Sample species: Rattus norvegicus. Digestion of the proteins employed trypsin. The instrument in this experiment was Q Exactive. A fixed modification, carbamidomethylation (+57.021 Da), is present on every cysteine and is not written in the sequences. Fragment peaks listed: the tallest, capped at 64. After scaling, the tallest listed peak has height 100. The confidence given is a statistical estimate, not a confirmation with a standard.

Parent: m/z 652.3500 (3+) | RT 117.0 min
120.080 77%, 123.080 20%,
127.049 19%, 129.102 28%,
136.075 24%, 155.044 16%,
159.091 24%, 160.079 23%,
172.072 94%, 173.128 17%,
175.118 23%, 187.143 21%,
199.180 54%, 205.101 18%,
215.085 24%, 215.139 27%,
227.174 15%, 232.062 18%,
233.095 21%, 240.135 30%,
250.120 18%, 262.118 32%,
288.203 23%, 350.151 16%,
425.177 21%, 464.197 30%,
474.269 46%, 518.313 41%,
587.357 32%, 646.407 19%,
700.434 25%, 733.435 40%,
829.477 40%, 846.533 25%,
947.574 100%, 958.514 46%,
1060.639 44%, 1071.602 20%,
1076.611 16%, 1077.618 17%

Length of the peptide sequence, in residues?
16 amino acid residues.

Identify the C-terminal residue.
Arginine, R.

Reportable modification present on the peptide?
Nope.

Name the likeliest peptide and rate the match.
GNIFNYWITISKPVFR [0.90]

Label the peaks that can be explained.
175.118 y1+ +R, 518.313 y4+ +PVF, 646.407 y5+ +K, 733.435 y6+ +S, 846.533 y7+ +I, 947.574 y8+ +T, 1060.639 y9+ +I, 172.072 b2+ +GN, 829.477 y7-NH3+, 155.044 b2-NH3+, 187.143 internal IT-CO, 215.139 internal IT, 262.118 internal FN, 350.151 internal YW, 464.197 internal NYW, 120.080 imm(F), 136.075 imm(Y), 159.091 imm(W)